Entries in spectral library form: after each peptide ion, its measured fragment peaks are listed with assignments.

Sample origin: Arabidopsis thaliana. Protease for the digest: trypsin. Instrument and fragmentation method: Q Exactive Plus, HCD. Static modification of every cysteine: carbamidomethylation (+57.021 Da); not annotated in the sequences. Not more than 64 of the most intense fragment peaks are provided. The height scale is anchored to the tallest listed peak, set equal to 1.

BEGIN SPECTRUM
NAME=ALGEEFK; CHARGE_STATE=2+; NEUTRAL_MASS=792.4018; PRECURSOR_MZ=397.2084
# mass/charge | I(rel) | label
101.017 | 0.295 | 
102.055 | 0.086 | imm E
110.072 | 0.105 | 
115.087 | 0.024 | 
116.071 | 0.041 | 
120.081 | 0.525 | imm F
127.087 | 0.027 | 
129.066 | 0.033 | 
129.102 | 0.402 | y1-H2O
130.065 | 0.026 | 
130.086 | 0.196 | y1-NH3
133.043 | 0.055 | 
133.061 | 0.074 | 
136.076 | 0.237 | 
141.066 | 0.075 | 
141.102 | 0.034 | 
143.118 | 0.077 | 
147.113 | 0.282 | y1
156.077 | 0.046 | 
157.134 | 1.000 | a2
158.093 | 0.042 | 
159.076 | 0.135 | 
159.091 | 0.026 | 
169.097 | 0.045 | 
170.060 | 0.035 | 
171.113 | 0.052 | 
172.054 | 0.668 | 
173.128 | 0.034 | 
175.119 | 0.151 | 
185.129 | 0.123 | b2
186.123 | 0.087 | 
187.071 | 0.403 | 
187.144 | 0.025 | 
200.049 | 0.761 | 
201.123 | 0.035 | 
203.066 | 0.041 | 
231.113 | 0.108 | 
240.134 | 0.034 | 
246.155 | 0.024 | 
249.123 | 0.046 | 
258.107 | 0.024 | 
264.084 | 0.032 | 
271.086 | 0.065 | 
276.171 | 0.054 | y2-H2O
277.118 | 0.027 | 
288.202 | 0.064 | 
292.078 | 0.025 | 
294.181 | 0.407 | y2
310.175 | 0.032 | 
316.114 | 0.269 | internal-GEE
331.143 | 0.096 | 
340.107 | 0.131 | 
405.213 | 0.162 | y3-H2O
417.182 | 0.048 | 
417.245 | 0.030 | 
423.222 | 0.060 | y3
435.186 | 0.025 | 
463.178 | 0.027 | 
483.267 | 0.091 | 
552.265 | 0.030 | y4
580.312 | 0.050 | 
609.287 | 0.494 | y5
722.372 | 0.049 | y6
772.358 | 0.166 | 
END SPECTRUM
Probability: 99%

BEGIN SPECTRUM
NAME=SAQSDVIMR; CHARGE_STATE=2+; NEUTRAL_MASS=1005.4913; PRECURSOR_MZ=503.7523
# mass/charge | I(rel) | label
101.071 | 0.331 | imm Q
102.056 | 0.090 | 
104.053 | 0.055 | imm M
110.072 | 0.134 | 
115.087 | 0.055 | 
116.071 | 0.060 | 
120.081 | 0.181 | 
129.066 | 0.055 | 
129.102 | 0.320 | 
130.087 | 0.092 | 
131.082 | 0.609 | a2
133.061 | 0.056 | 
136.076 | 0.173 | 
141.066 | 0.067 | b2-H2O
143.118 | 0.061 | 
147.113 | 0.241 | 
149.045 | 0.107 | 
157.133 | 0.057 | 
158.092 | 0.082 | y1-NH3
159.077 | 0.495 | b2
167.056 | 0.624 | 
171.076 | 0.066 | 
173.092 | 0.071 | 
175.119 | 0.603 | y1
183.112 | 0.059 | 
187.071 | 0.145 | 
200.139 | 0.053 | 
204.134 | 0.093 | 
215.137 | 0.090 | 
228.135 | 0.139 | 
234.145 | 0.059 | 
239.095 | 0.140 | 
243.134 | 0.056 | 
281.051 | 0.067 | 
289.133 | 0.092 | y2-NH3
299.062 | 1.000 | 
301.149 | 0.077 | 
302.136 | 0.059 | internal-SDV
306.160 | 0.151 | y2
318.176 | 0.112 | 
335.193 | 0.088 | 
344.976 | 0.280 | 
359.028 | 0.129 | 
385.171 | 0.070 | 
407.227 | 0.061 | 
413.168 | 0.052 | 
415.037 | 0.127 | 
415.714 | 0.192 | y7-H2O²⁺
418.206 | 0.136 | 
419.244 | 0.187 | y3
432.184 | 0.093 | 
449.216 | 0.081 | 
462.187 | 0.054 | 
468.205 | 0.058 | 
507.241 | 0.128 | 
518.313 | 0.247 | y4
578.258 | 0.099 | 
620.323 | 0.064 | 
633.338 | 0.143 | y5
707.304 | 0.132 | 
720.372 | 0.356 | y6
734.369 | 0.110 | 
831.402 | 0.105 | y7-NH3
848.430 | 0.134 | y7
END SPECTRUM
Probability: 99%

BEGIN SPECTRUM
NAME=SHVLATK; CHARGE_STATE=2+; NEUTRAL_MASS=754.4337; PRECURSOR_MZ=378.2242
# mass/charge | I(rel) | label
102.056 | 0.145 | 
110.072 | 0.759 | imm H
129.102 | 1.000 | y1-H2O
130.050 | 0.111 | 
130.087 | 0.277 | y1-NH3
136.076 | 0.130 | 
147.113 | 0.347 | y1
167.093 | 0.084 | 
167.620 | 0.054 | 
173.413 | 0.062 | 
175.119 | 0.167 | 
185.164 | 0.062 | internal-VL-CO
195.089 | 0.124 | 
197.103 | 0.139 | a2
208.071 | 0.168 | 
209.140 | 0.139 | internal-HV-CO
210.111 | 0.084 | 
213.160 | 0.065 | internal-VL
225.098 | 0.688 | b2
225.718 | 0.061 | 
231.122 | 0.109 | 
237.134 | 0.197 | internal-HV
248.160 | 0.145 | y2
248.948 | 0.066 | 
259.154 | 0.073 | 
265.961 | 0.203 | 
266.959 | 0.671 | 
273.150 | 0.117 | 
275.010 | 0.062 | 
284.968 | 0.070 | 
319.196 | 0.132 | y3
321.059 | 0.085 | 
324.165 | 0.303 | b3
333.544 | 0.060 | 
334.708 | 0.085 | y6²⁺
365.230 | 0.086 | 
405.193 | 0.057 | 
432.277 | 0.156 | y4
437.246 | 0.089 | b4
508.285 | 0.078 | b5
531.356 | 0.102 | y5
545.736 | 0.060 | 
618.243 | 0.068 | 
END SPECTRUM
Probability: 99%

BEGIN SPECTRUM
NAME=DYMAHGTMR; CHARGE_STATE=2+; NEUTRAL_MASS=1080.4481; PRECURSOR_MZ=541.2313
# mass/charge | I(rel) | label
104.053 | 0.247 | imm M
110.071 | 0.336 | imm H
112.087 | 0.031 | imm R-NH3
115.087 | 0.020 | 
116.071 | 0.023 | 
129.102 | 0.054 | 
135.067 | 0.019 | 
136.076 | 0.202 | imm Y
142.122 | 0.018 | 
143.117 | 0.021 | 
146.059 | 0.034 | 
158.092 | 0.029 | y1-NH3
175.090 | 0.039 | 
175.119 | 0.188 | y1
181.108 | 0.047 | internal-AH-CO
187.143 | 0.027 | 
188.071 | 0.027 | 
191.080 | 0.038 | 
192.076 | 0.038 | 
195.087 | 0.060 | internal-HG
206.081 | 0.030 | 
209.103 | 0.109 | internal-AH
219.112 | 0.041 | 
233.092 | 0.050 | 
234.075 | 0.020 | 
251.102 | 1.000 | a2
266.124 | 0.027 | internal-AHG
267.115 | 0.044 | internal-YM-CO
272.105 | 0.022 | 
279.097 | 0.434 | b2
289.133 | 0.042 | y2-NH3
292.141 | 0.022 | y5-H2O²⁺
295.110 | 0.020 | internal-YM
301.147 | 0.329 | y5²⁺
306.163 | 0.019 | y2
319.147 | 0.057 | 
336.666 | 0.088 | y6²⁺
340.144 | 0.022 | internal-MAH
365.115 | 0.023 | 
367.171 | 0.020 | internal-AHGT
384.668 | 0.020 | 
392.128 | 0.019 | b3-H2O
402.186 | 0.068 | y7²⁺
407.210 | 0.040 | y3
410.136 | 0.058 | b3
420.200 | 0.023 | 
427.173 | 0.024 | internal-HGTM
429.188 | 0.019 | 
433.715 | 0.027 | 
446.217 | 0.039 | y4-H2O
447.202 | 0.053 | y4-NH3
464.228 | 0.467 | y4
480.202 | 0.019 | 
498.211 | 0.026 | 
584.261 | 0.054 | y5-NH3
601.286 | 0.383 | y5
628.289 | 0.019 | 
637.283 | 0.023 | 
640.334 | 0.018 | 
655.299 | 0.027 | y6-NH3
672.323 | 0.426 | y6
786.335 | 0.020 | y7-NH3
803.363 | 0.261 | y7
866.422 | 0.022 | 
END SPECTRUM
Probability: 99%